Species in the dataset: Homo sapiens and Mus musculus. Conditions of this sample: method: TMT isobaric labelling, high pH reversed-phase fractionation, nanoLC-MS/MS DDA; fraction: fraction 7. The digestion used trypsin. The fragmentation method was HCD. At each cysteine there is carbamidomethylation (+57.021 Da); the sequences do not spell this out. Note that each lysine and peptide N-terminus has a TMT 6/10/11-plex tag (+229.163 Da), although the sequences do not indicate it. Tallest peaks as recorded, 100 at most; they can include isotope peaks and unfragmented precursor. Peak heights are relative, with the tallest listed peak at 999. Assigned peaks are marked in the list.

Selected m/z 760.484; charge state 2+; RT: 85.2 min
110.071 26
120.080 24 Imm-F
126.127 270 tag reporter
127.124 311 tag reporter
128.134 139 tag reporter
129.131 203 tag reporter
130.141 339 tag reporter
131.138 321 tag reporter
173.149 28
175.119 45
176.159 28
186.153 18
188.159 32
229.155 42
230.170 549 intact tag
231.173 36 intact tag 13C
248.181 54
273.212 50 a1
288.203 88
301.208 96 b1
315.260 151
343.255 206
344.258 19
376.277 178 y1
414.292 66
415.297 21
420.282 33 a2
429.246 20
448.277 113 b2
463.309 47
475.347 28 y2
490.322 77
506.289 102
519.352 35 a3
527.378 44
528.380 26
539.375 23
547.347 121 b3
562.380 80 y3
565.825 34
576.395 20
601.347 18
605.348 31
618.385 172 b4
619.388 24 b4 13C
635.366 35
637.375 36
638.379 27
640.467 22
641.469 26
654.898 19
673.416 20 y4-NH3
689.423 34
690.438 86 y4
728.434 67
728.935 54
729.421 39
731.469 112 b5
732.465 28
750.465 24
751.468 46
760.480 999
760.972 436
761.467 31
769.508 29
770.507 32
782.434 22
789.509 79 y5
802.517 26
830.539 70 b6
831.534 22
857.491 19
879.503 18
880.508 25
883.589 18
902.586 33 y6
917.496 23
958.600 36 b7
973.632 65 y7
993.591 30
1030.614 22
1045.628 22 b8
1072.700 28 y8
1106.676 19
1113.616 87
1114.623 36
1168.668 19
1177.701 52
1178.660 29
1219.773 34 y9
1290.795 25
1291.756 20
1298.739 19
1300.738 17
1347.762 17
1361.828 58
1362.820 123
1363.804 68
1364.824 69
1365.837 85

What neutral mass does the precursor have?
A neutral mass of 1518.953 Da follows from (m/z − 1.00728) × 2.

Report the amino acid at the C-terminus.
Lysine, i.e. K.

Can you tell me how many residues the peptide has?
Residue count: 10.

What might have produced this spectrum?
AFVAIVQSVK
Est. probability: 99%

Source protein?
Annexin A6 (ANXA6, P08133, Homo sapiens), residues 589 to 598 (other genes whose proteins hold it: 1).